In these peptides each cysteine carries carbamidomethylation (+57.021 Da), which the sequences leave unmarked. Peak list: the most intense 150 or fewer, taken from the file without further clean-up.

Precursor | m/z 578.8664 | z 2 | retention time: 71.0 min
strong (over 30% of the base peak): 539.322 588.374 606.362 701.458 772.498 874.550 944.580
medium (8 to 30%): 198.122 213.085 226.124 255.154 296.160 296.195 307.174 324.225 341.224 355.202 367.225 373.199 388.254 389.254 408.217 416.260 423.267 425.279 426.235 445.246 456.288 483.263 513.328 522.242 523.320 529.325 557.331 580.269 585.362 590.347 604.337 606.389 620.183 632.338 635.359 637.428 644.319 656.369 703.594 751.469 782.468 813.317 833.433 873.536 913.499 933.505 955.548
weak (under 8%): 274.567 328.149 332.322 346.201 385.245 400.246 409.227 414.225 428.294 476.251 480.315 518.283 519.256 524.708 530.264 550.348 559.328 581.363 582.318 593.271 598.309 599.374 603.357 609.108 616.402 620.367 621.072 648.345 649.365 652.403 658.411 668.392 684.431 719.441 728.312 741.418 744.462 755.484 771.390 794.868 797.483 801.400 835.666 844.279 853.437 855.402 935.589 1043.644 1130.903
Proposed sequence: IVATALSIIQK (prob. 0.99)
Chemical formula: C53H97N13O15
Calculated mass: 1155.7227 Da
Explained intensity: 30%
Backbone bonds with an ion: 7 of 10
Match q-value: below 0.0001
Protein: Small ribosomal subunit protein uS7m (rsm7, O13744)
Protein positions: 145-155
Organism: Schizosaccharomyces pombe
Observed mass: 1155.718 Da
Identified fragments:
* 772.498 = y7
* 944.580 = y9
* 588.374 = y5
* 701.458 = y6
* 388.254 = y3
* 873.536 = y8
* 513.328 = y10-H2O++
* 751.469 = b8-H2O
* 456.288 = b5
* 389.254 = y3 isotope
* 385.245 = b4
* 1043.644 = y10
* 684.431 = y6-NH3

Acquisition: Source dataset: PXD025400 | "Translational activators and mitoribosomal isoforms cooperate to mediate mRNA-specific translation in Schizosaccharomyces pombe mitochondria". In terms of species, the sample is from Schizosaccharomyces pombe 927. The study identifies translational activators (Cbp7, Cbp8) and partners controlling Cytb and Cox1 synthesis in fission yeast mitochondria. cMyc-tagged Cbp7, Mrh5 and Ppr4 were immunoprecipitated from mitochondrial extracts, with an untagged wild type as control, and co-purifying proteins were identified by LC-MS/MS. Conditions of this sample: material: mitochondria; extract: anti-cMyc immunoprecipitate. The proteins had been digested by trypsin. Measured on timsTOF Pro.